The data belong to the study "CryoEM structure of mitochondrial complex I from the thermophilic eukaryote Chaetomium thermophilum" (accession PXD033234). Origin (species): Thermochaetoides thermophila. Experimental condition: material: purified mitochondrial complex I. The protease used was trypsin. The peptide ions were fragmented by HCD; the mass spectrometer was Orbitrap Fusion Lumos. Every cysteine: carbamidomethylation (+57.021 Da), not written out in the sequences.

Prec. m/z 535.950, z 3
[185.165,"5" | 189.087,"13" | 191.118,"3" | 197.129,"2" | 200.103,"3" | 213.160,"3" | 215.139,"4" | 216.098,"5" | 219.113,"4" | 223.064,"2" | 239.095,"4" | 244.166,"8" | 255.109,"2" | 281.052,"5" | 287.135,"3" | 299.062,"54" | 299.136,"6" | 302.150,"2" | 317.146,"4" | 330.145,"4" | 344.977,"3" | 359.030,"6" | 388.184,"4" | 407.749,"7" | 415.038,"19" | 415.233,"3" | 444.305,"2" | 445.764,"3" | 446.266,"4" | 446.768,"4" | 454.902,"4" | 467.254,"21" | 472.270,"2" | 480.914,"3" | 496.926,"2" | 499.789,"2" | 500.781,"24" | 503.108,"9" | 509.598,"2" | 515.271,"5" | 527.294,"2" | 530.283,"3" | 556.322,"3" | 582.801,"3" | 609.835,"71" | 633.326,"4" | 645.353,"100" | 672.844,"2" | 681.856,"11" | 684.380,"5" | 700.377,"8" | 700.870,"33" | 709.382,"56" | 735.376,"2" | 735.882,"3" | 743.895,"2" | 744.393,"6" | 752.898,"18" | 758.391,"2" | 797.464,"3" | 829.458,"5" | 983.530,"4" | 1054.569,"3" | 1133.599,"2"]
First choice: TSQAFAGEIQELRR (confidence 0.99)
Modifications: none | Theoretical neutral mass: 1604.8271 Da | Source protein: Putative ATP-binding cassette protein (CTHT_0067790, G0SGW3) | Position in protein: 409-422 | Protein's organism: Chaetomium thermophilum | Residues the ladder does not order: F5-A6, I9-E11, L12-R14
Fragment assignments: 189.09: b2 | 191.12: AF-CO internal | 200.10: QA internal | 216.10: SQ internal | 219.11: AF internal | 287.14: SQA internal | 299.14: b3-H2O | 317.15: b3 | 388.18: b4 | 407.75: y6(2+) | 444.31: y3 | 472.27: y7(2+) | 500.78: y8(2+) | 527.29: y9-H2O(2+) | 556.32: y4-NH3 | 609.84: y10(2+) | 645.35: y11(2+) | 684.38: y5-NH3 | 700.38: y12-H2O(2+) | 700.87: y12-NH3(2+) | 709.38: y12(2+) | 743.90: y13-H2O(2+) | 744.39: y13-NH3(2+) | 752.90: y13(2+) | 797.46: y6-NH3 | 983.53: y8-NH3 | 1054.57: y9-NH3